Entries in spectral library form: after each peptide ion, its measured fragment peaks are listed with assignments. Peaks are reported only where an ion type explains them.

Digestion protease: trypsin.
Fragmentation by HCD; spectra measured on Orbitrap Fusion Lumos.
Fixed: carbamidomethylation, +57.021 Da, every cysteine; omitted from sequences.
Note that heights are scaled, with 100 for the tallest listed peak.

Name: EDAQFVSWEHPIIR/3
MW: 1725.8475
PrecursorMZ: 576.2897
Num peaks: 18
110.072 57 Imm-H
120.081 99 Imm-F
159.092 46 Imm-W
175.120 67 y1
245.077 27 b2
298.103 26 b3-H2O
315.131 29 DAQ internal
426.162 26 b4-H2O
475.766 23 y7^2
498.342 100 y4
519.283 99 y8^2
568.817 52 y9^2
635.402 67 y5
642.352 48 y10^2
697.871 39 y11-NH3^2
764.446 52 y6
950.527 30 y7
1037.557 68 y8
Estimated confidence: confident, 99%

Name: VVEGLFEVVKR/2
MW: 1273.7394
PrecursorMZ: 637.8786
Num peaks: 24
120.081 25 Imm-F
171.114 8 GL internal
171.150 68 a2
175.119 16 y1
199.145 36 b2
201.124 7 VE-CO internal
229.118 6 VE internal
286.141 6 VEG internal
328.188 6 b3
385.208 9 b4
399.225 6 VEGL internal
402.284 7 y3
474.291 11 y8^2
501.354 11 y4
529.805 15 y9-H2O^2
538.810 27 y9^2
588.347 16 y10^2
630.397 20 y5
777.466 53 y6
890.556 11 y7
947.571 51 y8
1058.604 8 y9-H2O
1076.614 100 y9
1175.684 7 y10
Estimated confidence: confident, 99%